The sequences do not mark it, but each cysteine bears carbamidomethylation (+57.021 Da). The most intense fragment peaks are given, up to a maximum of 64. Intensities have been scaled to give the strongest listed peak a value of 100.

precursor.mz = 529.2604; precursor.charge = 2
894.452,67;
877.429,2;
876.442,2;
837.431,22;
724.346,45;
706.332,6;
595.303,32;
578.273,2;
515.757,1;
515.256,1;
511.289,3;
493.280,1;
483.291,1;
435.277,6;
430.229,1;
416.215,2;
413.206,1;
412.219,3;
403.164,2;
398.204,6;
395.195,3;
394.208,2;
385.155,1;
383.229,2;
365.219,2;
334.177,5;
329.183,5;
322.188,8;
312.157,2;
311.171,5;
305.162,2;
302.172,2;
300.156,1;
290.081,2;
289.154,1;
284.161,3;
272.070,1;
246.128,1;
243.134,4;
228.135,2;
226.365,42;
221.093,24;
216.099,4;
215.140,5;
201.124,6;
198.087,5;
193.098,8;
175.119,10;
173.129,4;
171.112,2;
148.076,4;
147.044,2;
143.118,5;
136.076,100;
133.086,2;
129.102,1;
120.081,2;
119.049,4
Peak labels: 120.081: immonium F | 136.076: immonium Y | 143.118: GL-CO internal | 171.112: GL internal | 175.119: y1 | 193.098: a2 | 215.140: LE-CO internal | 221.093: b2 | 243.134: LE internal | 272.070: EC-H2O internal | 290.081: EC internal | 300.156: GLE internal | 305.162: y2-NH3 | 322.188: y2 | 334.177: b3 | 385.155: LEC-H2O internal | 403.164: LEC internal | 435.277: y3 | 578.273: y4-NH3 | 595.303: y4 | 706.332: y5-H2O | 724.346: y5 | 837.431: y6 | 876.442: y7-H2O | 877.429: y7-NH3 | 894.452: y7
Best hit: YGLECLFR, 99%
Elemental formula: C48H72N12O13S
Calculated monoisotopic mass: 1056.5063 Da
Intensity explained: 74%
Cleavages seen: 7 of 7
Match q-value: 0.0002

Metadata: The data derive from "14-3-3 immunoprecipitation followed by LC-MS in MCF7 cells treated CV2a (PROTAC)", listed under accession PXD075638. The sample comes from Homo sapiens. Conditions of this sample: strain: MCF7; material: cells; extract: pan-14-3-3 immunoprecipitation. The proteins underwent trypsin digestion. Tandem mass spectra were obtained on Orbitrap Exploris 480 by means of HCD fragmentation.